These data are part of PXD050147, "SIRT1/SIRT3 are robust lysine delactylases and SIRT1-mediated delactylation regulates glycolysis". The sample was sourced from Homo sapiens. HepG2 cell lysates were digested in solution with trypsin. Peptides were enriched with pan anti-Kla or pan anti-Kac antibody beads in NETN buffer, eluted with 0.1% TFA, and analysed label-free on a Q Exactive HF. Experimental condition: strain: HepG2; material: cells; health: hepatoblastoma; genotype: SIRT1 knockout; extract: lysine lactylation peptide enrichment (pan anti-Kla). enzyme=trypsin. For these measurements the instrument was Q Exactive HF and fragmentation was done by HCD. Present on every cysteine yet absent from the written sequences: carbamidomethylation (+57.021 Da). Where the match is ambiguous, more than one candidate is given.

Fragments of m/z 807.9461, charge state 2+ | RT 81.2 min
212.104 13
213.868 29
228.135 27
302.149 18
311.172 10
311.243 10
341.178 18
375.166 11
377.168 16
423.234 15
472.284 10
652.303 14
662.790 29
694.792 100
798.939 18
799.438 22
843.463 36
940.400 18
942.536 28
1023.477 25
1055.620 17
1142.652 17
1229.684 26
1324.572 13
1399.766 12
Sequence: QSGLSSLVNGK(lac)SPIR 0.75
Neutral mass: 1613.878 Da
Interpreted peaks:
472.28 → y4
798.94 → prec-H2O++
799.44 → prec-H2O++ iso1
843.46 → y7
942.54 → y8
1055.62 → y9
1142.65 → y10
1229.68 → y11